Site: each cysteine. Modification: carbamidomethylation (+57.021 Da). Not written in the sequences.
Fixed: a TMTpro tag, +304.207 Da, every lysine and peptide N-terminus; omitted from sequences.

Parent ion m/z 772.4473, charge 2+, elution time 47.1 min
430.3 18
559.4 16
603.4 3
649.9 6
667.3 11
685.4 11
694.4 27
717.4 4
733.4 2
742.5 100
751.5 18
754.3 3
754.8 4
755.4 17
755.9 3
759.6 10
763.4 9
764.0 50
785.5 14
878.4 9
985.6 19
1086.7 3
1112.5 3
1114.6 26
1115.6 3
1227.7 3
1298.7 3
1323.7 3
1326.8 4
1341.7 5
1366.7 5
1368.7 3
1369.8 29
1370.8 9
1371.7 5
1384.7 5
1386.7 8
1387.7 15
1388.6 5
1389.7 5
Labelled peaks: 742.5 = b4-NH3+, 1369.8 = b10+, 1114.6 = b7+, 985.6 = b6+, 430.3 = y4+, 559.4 = y5+, 785.5 = y7+, 685.4 = b10++, 759.6 = b4+, 1370.8 = b10+ M+1, 763.4 = p-H2O++, 649.9 = b9++, 1341.7 = a10+, 1115.6 = b7+ M+1, 1298.7 = b9+, 1227.7 = b8+, 603.4 = b3+, 1086.7 = a7+
Call: GLQRPEEIAAR
Probability correct: 0.99
Modified residues: only the fixed ones
Chemical formula: C60[13C]7H115N19[15N]2O20
Precursor error: -0.2 ppm
Share of listed intensity explained: 58%
Bond coverage: 7 of 10
Observed mass: 1542.880 Da

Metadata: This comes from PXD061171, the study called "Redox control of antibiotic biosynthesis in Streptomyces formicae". The material is from Streptomyces formicae. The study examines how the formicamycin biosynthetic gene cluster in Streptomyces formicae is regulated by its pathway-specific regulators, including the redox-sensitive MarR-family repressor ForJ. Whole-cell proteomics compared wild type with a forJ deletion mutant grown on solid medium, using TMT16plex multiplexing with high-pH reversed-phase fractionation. Sample conditions: material: whole-cell biomass; medium: SFM agar; time: 5 days growth. Enzyme: trypsin. Acquired on Orbitrap Eclipse with CID. Fragment masses are of low resolution, good to about 0.5 m/z.